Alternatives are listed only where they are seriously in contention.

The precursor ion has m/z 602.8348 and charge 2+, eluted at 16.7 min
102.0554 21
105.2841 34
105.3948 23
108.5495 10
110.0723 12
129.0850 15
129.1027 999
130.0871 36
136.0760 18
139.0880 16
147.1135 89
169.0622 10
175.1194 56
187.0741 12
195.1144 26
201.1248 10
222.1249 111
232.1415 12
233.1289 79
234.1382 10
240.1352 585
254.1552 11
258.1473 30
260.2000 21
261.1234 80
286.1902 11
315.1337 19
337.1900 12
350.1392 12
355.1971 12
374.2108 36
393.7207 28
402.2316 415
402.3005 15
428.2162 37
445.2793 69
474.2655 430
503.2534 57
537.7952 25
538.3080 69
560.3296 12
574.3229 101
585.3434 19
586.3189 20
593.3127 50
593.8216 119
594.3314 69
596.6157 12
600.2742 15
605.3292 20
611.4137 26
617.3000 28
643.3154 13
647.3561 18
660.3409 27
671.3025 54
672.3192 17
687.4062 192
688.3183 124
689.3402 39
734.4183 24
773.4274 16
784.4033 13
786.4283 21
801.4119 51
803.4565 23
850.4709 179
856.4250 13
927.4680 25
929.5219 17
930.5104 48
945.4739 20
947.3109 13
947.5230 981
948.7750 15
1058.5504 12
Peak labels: [(129.1027, "y1-H2O+"), (947.5230, "y8+"), (240.1352, "b2-H2O+"), (474.2655, "y8++"), (687.4062, "y6+"), (850.4709, "y7+"), (574.3229, "y5+"), (147.1135, "y1+"), (261.1234, "internal PY"), (233.1289, "internal PY-CO"), (445.2793, "y4+"), (538.3080, "y9++"), (503.2534, "internal PYIE"), (428.2162, "internal IENA"), (374.2108, "internal PYI"), (130.0871, "y1-NH3+"), (258.1473, "b2+"), (617.3000, "internal PYIEN"), (927.4680, "b8-H2O+"), (102.0554, "a1+"), (260.2000, "y2+"), (945.4739, "b8+"), (315.1337, "internal ENA"), (136.0760, "imm. Y"), (929.5219, "y8-H2O+"), (856.4250, "b7-H2O+"), (337.1900, "b3-H2O+"), (355.1971, "b3+"), (1058.5504, "b9+")]
Proposed peptides: {"EKPYIENAIK": "99%"}
Modified residues: none
Formula: C55H89N13O17
Monoisotopic mass: 1203.6499 Da
Mass error: +4.2 ppm
Intensity explained: 71%
Cleavages seen: 8 of 9
Protein: UPF0182 protein SAMN02745219_00897 (SAMN02745219_00897, A0A1M6DFG6)
Position in protein: 317-326
Measured neutral mass: 1203.655 Da

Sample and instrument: The sample originates from Desulfofundulus sp. TPOSR. Experimental condition: strain: TPOSR (DSM 110707); genome: GCF_011393055.1; material: cells; treatment: lactate (20 mM) as electron donor; time: mid-exponential phase. Enzymatic digestion was performed using trypsin. Instrument and fragmentation method: Orbitrap Exploris 480, HCD.